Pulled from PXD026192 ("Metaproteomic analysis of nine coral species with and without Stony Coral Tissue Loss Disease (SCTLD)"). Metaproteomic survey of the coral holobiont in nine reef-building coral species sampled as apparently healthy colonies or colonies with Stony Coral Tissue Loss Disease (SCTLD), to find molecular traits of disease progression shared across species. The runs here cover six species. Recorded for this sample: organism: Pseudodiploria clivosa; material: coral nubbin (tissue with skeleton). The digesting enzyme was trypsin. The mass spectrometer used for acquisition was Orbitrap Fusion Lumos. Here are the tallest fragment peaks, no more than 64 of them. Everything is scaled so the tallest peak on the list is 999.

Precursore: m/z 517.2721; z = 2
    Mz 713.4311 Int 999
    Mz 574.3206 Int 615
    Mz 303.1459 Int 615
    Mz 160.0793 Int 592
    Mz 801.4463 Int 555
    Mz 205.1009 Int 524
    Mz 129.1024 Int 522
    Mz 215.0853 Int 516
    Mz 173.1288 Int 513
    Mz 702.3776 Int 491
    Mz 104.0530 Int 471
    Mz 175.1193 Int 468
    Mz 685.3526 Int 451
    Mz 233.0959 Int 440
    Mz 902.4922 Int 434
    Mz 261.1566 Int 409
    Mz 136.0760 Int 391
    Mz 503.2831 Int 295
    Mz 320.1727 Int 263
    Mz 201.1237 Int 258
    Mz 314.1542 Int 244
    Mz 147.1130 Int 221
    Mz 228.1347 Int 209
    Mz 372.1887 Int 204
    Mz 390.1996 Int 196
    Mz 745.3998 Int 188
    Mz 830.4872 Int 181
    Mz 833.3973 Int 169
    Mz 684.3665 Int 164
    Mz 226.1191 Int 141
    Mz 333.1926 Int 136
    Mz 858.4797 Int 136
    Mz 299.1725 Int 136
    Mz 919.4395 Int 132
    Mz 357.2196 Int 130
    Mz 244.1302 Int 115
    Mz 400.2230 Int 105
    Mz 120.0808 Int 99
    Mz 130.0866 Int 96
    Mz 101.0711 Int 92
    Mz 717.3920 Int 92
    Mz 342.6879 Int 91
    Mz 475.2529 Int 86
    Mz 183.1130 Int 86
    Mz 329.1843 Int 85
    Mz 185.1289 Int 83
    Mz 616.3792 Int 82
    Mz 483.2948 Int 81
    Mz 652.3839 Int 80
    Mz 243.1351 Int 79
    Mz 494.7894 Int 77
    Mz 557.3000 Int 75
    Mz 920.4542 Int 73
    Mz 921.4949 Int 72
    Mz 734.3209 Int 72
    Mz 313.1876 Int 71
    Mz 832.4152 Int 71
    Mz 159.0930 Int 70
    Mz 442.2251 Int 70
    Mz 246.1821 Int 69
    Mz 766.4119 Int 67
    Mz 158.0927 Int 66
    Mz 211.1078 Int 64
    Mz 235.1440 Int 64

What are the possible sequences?
MTVQALENK 99%

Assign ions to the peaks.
{"Imm-Q": 101.0711, "Imm-M": 104.0530, "y_1-H2O": 129.1024, "y_1-NH3": 130.0866, "y_1": 147.1130, "int TV-CO": 173.1288, "int TV-H2O": 183.1130, "int AL": 185.1289, "int TV": 201.1237, "a_2": 205.1009, "b_2-H2O": 215.0853, "int VQ": 228.1347, "b_2": 233.0959, "int LE": 243.1351, "y_2-NH3": 244.1302, "y_2": 261.1566, "int VQA": 299.1725, "int QAL": 313.1876, "b_3-H2O": 314.1542, "int TVQ": 329.1843, "y_6-H2O 2+": 342.6879, "y_3-H2O": 372.1887, "y_3": 390.1996, "int TVQA": 400.2230, "y_4": 503.2831, "y_5-NH3": 557.3000, "y_5": 574.3206, "y_6-H2O": 684.3665, "y_6-NH3": 685.3526, "y_6": 702.3776, "y_7": 801.4463, "y_8": 902.4922}
Probable co-eluting peptide: YRPGTVALR (2+, m/z 516.80): y_1 175.1193, b_2 320.1727, y_6 616.3792, y_7 713.4311, b_7 745.3998, b_8 858.4797